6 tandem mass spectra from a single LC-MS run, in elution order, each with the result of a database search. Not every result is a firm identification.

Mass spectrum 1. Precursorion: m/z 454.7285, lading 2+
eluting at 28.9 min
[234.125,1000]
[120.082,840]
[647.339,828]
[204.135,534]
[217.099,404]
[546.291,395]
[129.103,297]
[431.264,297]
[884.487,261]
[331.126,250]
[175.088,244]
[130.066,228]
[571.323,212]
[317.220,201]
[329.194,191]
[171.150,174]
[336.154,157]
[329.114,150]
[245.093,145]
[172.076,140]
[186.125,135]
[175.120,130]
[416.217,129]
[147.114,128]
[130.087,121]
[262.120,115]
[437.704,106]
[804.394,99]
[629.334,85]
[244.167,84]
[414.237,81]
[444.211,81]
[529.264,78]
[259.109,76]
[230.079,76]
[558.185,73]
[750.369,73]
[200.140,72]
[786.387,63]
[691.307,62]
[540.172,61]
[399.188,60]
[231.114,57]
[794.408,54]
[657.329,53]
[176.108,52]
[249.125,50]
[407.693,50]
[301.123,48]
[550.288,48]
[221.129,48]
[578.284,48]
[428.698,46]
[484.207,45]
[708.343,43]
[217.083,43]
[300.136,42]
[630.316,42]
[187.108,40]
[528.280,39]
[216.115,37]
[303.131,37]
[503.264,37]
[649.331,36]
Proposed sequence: NFTDNIGK
Chance of being right: 99%
Other candidates: none
From protein: Phospholipase B1, membrane-associated (PLB1, Q6P1J6)
Assignments: [(147.11, "y1"), (204.14, "y2"), (317.22, "y3"), (431.26, "y4"), (546.29, "y5"), (647.34, "y6"), (794.41, "y7"), (262.12, "b2"), (129.10, "y1-H2O"), (130.09, "y1-NH3"), (186.13, "y2-H2O"), (187.11, "y2-NH3"), (414.24, "y4-NH3"), (528.28, "y5-H2O"), (529.26, "y5-NH3"), (629.33, "y6-H2O"), (630.32, "y6-NH3"), (245.09, "b2-NH3"), (234.13, "a2"), (217.08, "TD internal"), (221.13, "FT-CO internal"), (230.08, "DN internal"), (231.11, "FT-H2O internal"), (249.13, "FT internal"), (331.13, "TDN internal"), (444.21, "TDNI internal"), (120.08, "immonium F")]

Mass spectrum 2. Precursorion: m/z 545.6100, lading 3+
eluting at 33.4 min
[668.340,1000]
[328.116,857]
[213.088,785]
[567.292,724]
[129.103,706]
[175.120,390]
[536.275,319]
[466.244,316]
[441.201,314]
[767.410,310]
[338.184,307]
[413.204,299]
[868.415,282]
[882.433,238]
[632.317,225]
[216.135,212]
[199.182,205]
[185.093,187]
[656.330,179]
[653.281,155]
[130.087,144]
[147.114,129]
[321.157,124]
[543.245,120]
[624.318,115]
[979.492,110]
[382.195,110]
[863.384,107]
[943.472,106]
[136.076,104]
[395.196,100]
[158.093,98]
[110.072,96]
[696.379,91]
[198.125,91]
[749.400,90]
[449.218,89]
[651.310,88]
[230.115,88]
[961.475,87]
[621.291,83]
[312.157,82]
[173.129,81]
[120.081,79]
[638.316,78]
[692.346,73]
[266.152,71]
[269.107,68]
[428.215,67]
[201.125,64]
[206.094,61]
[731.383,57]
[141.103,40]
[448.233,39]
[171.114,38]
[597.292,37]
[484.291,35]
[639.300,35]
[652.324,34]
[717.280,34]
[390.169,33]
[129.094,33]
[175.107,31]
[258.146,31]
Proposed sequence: SKPDDLPDVTTQYR
Chance of being right: 98%
Other candidates: none
From protein: Phospholipase B1, membrane-associated (PLB1, Q6P1J6)
Assignments: [(175.12, "y1"), (338.18, "y2"), (466.24, "y3"), (567.29, "y4"), (668.34, "y5"), (767.41, "y6"), (882.43, "y7"), (979.49, "y8"), (216.14, "b2"), (428.22, "b4"), (543.25, "b5"), (656.33, "b6"), (868.42, "b8"), (158.09, "y1-NH3"), (321.16, "y2-NH3"), (448.23, "y3-H2O"), (449.22, "y3-NH3"), (651.31, "y5-NH3"), (749.40, "y6-H2O"), (961.48, "y8-H2O"), (198.13, "b2-H2O"), (638.32, "b6-H2O"), (639.30, "b6-NH3"), (173.13, "VT-CO internal"), (185.09, "PD-CO internal"), (201.13, "VT internal"), (213.09, "PD internal"), (230.12, "TQ internal"), (312.16, "PDV internal"), (328.12, "PDD internal"), (413.20, "PDVT internal"), (441.20, "PDDL internal"), (653.28, "PDDLPD internal"), (136.08, "immonium Y")]

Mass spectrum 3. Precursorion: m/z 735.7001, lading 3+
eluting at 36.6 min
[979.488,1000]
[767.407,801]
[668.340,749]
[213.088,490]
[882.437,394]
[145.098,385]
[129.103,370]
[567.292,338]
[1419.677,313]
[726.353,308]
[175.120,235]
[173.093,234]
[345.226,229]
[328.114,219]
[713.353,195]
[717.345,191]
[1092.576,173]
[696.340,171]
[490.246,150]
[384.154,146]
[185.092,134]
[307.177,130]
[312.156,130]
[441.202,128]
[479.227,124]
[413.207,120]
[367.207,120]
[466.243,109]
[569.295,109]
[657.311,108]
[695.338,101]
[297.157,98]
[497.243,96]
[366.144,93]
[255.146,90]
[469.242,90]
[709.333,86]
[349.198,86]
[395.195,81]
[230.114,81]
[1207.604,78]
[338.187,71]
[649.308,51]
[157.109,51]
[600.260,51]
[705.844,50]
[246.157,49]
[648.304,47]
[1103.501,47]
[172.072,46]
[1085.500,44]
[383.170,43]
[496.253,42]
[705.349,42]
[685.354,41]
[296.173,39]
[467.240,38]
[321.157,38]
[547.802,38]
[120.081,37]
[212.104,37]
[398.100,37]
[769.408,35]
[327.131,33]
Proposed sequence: TAGNGIGSKPDDLPDVTTQYR
Chance of being right: 99%
Other candidates: none
From protein: Phospholipase B1, membrane-associated (PLB1, Q6P1J6)
Assignments: [(175.12, "y1"), (338.19, "y2"), (466.24, "y3"), (567.29, "y4"), (668.34, "y5"), (767.41, "y6"), (882.44, "y7"), (979.49, "y8"), (490.25, "y8²⁺"), (1092.58, "y9"), (1207.60, "y10"), (1419.68, "y12"), (173.09, "b2"), (230.11, "b3"), (157.11, "y1-H2O"), (321.16, "y2-NH3"), (212.10, "b3-H2O"), (327.13, "b4-NH3"), (383.17, "b5-H2O"), (384.15, "b5-NH3"), (496.25, "b6-H2O"), (497.24, "b6-NH3"), (145.10, "a2"), (172.07, "GN internal"), (185.09, "PD-CO internal"), (213.09, "PD internal"), (312.16, "PDV internal"), (328.11, "PDD internal"), (413.21, "PDVT internal"), (441.20, "PDDL internal")]

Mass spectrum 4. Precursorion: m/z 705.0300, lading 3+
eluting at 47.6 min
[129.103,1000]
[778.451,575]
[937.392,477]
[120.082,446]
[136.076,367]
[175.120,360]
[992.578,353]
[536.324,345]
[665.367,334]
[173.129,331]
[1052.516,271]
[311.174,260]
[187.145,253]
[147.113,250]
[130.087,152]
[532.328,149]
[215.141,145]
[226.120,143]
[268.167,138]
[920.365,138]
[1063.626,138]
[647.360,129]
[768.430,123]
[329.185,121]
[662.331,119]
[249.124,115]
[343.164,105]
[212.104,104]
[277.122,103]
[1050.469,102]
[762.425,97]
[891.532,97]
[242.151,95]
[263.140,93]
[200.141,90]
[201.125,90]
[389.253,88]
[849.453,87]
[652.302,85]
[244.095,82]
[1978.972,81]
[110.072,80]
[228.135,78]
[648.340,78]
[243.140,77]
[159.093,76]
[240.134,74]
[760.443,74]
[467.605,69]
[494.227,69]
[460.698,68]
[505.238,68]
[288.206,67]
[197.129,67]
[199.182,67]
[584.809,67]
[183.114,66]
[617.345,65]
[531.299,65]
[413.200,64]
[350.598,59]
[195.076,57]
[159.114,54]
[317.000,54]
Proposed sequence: KFDDNSTELATLIEFNKK
Chance of being right: 90%
Other candidates: none
From protein: Phospholipase B1, membrane-associated (PLB1, Q6P1J6)
Assignments: [(147.11, "y1"), (389.25, "y3"), (536.32, "y4"), (665.37, "y5"), (778.45, "y6"), (891.53, "y7"), (992.58, "y8"), (1063.63, "y9"), (937.39, "b8"), (1050.47, "b9"), (129.10, "y1-H2O"), (130.09, "y1-NH3"), (647.36, "y5-H2O"), (648.34, "y5-NH3"), (760.44, "y6-H2O"), (920.37, "b8-NH3"), (120.08, "immonium F")]

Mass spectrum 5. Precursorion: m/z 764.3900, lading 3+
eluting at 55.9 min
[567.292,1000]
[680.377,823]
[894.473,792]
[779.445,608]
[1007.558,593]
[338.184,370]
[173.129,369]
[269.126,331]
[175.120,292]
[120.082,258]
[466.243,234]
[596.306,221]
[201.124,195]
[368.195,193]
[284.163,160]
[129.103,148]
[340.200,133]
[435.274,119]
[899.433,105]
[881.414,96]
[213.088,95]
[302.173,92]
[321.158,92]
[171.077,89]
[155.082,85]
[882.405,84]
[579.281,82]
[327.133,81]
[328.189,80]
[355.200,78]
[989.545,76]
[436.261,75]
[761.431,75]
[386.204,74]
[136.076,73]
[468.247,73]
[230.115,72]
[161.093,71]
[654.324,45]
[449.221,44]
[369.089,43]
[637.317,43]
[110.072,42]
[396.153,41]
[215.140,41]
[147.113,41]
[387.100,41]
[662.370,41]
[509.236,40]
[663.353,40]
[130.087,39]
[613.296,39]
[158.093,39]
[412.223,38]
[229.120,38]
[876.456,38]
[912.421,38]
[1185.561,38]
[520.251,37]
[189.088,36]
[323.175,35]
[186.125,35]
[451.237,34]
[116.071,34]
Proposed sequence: SLTAGNGAGSTPGNVLDVLTQYR
Chance of being right: 90%
Other candidates: none
From protein: Phospholipase B1, membrane-associated (PLB1, Q6P1J6)
Assignments: [(175.12, "y1"), (338.18, "y2"), (466.24, "y3"), (567.29, "y4"), (680.38, "y5"), (779.45, "y6"), (894.47, "y7"), (1007.56, "y8"), (201.12, "b2"), (302.17, "b3"), (1185.56, "b14"), (158.09, "y1-NH3"), (321.16, "y2-NH3"), (449.22, "y3-NH3"), (662.37, "y5-H2O"), (663.35, "y5-NH3"), (761.43, "y6-H2O"), (876.46, "y7-H2O"), (989.55, "y8-H2O"), (284.16, "b3-H2O"), (355.20, "b4-H2O"), (412.22, "b5-H2O"), (654.32, "b8-H2O"), (899.43, "b11-H2O"), (173.13, "a2"), (155.08, "PG internal"), (161.09, "ST-CO internal"), (171.08, "ST-H2O internal"), (189.09, "ST internal"), (215.14, "LT internal"), (229.12, "LD internal"), (230.12, "TQ internal"), (269.13, "PGN internal"), (328.19, "VLD internal"), (368.20, "PGNV internal"), (596.31, "PGNVLD internal"), (136.08, "immonium Y")]

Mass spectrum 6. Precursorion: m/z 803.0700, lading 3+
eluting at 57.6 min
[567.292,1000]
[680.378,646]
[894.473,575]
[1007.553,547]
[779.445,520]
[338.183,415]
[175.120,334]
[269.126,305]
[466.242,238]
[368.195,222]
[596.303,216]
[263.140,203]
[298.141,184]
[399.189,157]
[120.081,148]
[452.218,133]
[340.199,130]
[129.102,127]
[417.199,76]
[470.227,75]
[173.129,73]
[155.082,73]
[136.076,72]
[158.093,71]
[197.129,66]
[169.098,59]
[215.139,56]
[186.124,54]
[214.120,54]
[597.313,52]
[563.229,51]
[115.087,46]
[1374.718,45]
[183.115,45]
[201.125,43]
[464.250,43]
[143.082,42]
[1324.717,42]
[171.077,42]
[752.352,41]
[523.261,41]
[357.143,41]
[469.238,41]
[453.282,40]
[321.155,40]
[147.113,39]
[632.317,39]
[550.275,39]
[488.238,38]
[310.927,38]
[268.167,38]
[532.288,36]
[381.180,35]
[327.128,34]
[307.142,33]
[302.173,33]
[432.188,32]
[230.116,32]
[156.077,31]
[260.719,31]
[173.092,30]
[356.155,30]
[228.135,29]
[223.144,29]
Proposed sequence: DSLTAGNGAGSTPGNVLDVLTQYR at M+1
Chance of being right: 50%
Other candidates: DSLTAGN(+0.98)GAGSTPGNVLDVLTQYR, 35%; DSLTAGNGAGSTPGN(+0.98)VLDVLTQYR, 5%
From protein: Phospholipase B1, membrane-associated (PLB1, Q6P1J6)
Assignments (top candidate): [(175.12, "y1"), (338.18, "y2"), (466.24, "y3"), (567.29, "y4"), (680.38, "y5"), (779.45, "y6"), (894.47, "y7"), (1007.55, "y8"), (417.20, "b4"), (488.24, "b5"), (158.09, "y1-NH3"), (321.16, "y2-NH3"), (298.14, "b3-H2O"), (399.19, "b4-H2O"), (470.23, "b5-H2O"), (155.08, "PG internal"), (173.09, "TA internal"), (173.13, "SL-CO internal"), (183.12, "SL-H2O internal"), (186.12, "NV-CO internal"), (197.13, "LT-H2O internal"), (201.13, "SL internal"), (214.12, "NV internal"), (215.14, "LT internal"), (230.12, "TQ internal"), (269.13, "PGN internal"), (302.17, "SLT internal"), (368.20, "PGNV internal"), (596.30, "PGNVLD internal"), (136.08, "immonium Y")]

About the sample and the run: The sample under study is from Homo sapiens. The method of fragmentation was HCD.